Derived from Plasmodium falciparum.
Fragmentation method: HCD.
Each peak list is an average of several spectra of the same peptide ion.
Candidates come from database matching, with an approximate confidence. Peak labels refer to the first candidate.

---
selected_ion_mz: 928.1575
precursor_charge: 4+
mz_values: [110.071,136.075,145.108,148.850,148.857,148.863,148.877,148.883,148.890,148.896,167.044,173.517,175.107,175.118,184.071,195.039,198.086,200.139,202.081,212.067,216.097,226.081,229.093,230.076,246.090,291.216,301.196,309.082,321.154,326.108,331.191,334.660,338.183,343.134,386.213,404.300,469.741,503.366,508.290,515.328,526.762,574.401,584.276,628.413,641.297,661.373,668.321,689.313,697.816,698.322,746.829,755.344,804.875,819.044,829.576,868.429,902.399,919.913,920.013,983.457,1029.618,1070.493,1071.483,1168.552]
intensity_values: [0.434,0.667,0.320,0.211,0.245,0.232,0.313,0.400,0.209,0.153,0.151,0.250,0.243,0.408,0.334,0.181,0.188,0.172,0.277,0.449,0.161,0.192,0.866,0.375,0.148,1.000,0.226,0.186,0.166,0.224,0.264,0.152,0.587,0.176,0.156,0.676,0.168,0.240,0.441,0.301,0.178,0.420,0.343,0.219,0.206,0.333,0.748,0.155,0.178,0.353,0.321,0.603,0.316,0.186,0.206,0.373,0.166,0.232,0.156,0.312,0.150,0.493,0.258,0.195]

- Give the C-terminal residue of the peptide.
  Arginine, written R.

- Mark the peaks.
  y1 175.118
y2 338.183
y4 508.290
y5 668.321
y5++ 334.660
y7 868.429
y8 983.457
y9 1070.493
b3 661.373
b3++ 331.191
b5++ 469.741
b6++ 526.762
b7++ 584.276
b8++ 641.297
b9++ 698.322
b10++ 755.344
b11++ 804.875
y2-NH3 321.154
b9-H2O++ 689.313
b10-NH3++ 746.829
NNN internal 343.134
immonium Y 136.075
tag ion 145.108
y9 M+1 1071.483

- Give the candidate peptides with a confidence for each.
  [iTRAQ4plex]-K[iTRAQ4plex]EDYNNDNNNVDNMNNSNNQSDSIC[Carbamidomethyl]GIYR
Probability: 99%

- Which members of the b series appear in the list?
  b3, b5, b6, b7, b8, b9, b10 and b11.

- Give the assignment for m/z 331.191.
  m/z 331.191 is due to b3++, that is, the first 3 residues (KED), charge 2+.